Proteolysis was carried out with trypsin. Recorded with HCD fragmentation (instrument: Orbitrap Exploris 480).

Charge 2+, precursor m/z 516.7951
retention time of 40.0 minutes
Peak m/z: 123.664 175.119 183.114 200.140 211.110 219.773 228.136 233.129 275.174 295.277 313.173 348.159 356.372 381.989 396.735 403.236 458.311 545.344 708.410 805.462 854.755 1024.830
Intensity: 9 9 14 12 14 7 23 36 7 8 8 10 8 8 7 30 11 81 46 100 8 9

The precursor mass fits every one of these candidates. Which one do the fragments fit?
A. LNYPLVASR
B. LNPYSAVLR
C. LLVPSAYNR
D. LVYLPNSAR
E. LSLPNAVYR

LNPYSAVLR, candidate B. In terms of matched b and y ions, the counts are 5 for A, 7 for B, 1 for C, 1 for D and 1 for E.

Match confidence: 0.99
Annotation: 175.119 (y1 +R), 458.311 (y4 +AVL), 545.344 (y5 +S), 708.410 (y6 +Y), 805.462 (y7 +P), 403.236 (y7²⁺), 228.136 (b2 +LN), 211.110 (b2-NH3), 200.140 (a2), 348.159 (internal PYS)